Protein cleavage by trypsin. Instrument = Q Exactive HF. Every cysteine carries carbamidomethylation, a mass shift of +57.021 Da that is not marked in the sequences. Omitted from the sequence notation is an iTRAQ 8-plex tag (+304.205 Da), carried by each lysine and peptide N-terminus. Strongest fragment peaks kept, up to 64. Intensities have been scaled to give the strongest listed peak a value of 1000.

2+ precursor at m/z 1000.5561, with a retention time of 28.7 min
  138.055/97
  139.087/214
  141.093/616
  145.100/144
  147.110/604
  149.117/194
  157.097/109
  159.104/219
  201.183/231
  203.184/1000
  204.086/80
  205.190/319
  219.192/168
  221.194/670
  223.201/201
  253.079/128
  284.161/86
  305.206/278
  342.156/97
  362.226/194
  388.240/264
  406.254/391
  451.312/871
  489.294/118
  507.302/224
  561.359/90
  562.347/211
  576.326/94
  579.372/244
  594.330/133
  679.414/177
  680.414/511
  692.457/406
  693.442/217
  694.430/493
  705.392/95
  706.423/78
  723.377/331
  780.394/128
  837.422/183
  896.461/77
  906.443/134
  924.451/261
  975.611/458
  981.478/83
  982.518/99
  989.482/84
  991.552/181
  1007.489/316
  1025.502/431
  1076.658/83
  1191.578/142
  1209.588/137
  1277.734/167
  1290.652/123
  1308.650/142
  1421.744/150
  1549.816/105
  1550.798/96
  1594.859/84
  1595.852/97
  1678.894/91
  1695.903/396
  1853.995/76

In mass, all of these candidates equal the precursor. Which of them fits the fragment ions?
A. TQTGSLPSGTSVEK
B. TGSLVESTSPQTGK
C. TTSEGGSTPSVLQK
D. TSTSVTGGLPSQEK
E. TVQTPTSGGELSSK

Choice C (TTSEGGSTPSVLQK).

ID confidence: 99%
Annotation:
284.161  PSV internal
406.254  b1
451.312  y1
489.294  b2-H2O
507.302  b2
561.359  y2-H2O
562.347  y2-NH3
576.326  b3-H2O
579.372  y2
594.330  b3
692.457  y3
723.377  b4
780.394  b5
837.422  b6
896.461  a7
906.443  b7-H2O
924.451  b7
975.611  y6
991.552  precursor-H2O++
1007.489  b8-H2O
1025.502  b8
1076.658  y7
1191.578  b10-H2O
1209.588  b10
1277.734  y10
1290.652  b11-H2O
1308.650  b11
1421.744  b12
1549.816  b13
1594.859  y13
1595.852  y13 M+1